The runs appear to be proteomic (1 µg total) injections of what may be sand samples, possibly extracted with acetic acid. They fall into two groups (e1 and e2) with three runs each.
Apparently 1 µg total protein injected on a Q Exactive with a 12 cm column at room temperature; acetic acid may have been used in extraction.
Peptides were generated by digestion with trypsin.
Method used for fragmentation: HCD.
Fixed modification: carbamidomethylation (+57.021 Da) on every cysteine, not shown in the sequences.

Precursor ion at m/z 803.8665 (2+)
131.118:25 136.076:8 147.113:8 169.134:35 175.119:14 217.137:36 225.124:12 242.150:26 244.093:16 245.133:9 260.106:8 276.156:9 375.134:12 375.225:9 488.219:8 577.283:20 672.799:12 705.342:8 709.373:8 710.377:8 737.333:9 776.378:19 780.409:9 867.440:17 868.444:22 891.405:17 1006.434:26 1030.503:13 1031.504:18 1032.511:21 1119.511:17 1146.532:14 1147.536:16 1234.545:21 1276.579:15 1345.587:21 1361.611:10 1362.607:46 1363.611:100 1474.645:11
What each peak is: [(147.113, "y1 +K"), (276.156, "y2 +E"), (375.225, "y3 +V"), (577.283, "y5 +SD"), (705.342, "y6 +Q"), (776.378, "y7 +A"), (891.405, "y8 +D"), (1006.434, "y9 +D"), (1119.511, "y10 +L"), (1234.545, "y11 +D"), (1362.607, "y12 +Q"), (245.133, "b2 +LM"), (488.219, "b4 +QD"), (1345.587, "y12-NH3"), (672.799, "y12-H2O++"), (217.137, "a2"), (375.134, "int. MQD")]
What it could be:
1. LMQDLDDAQSDVEK, confident, 99%
Formula: C65H107N17O28S
Calculated monoisotopic mass: 1605.7192 Da
Precursor mass error: -0.5 ppm
Matched intensity: 41%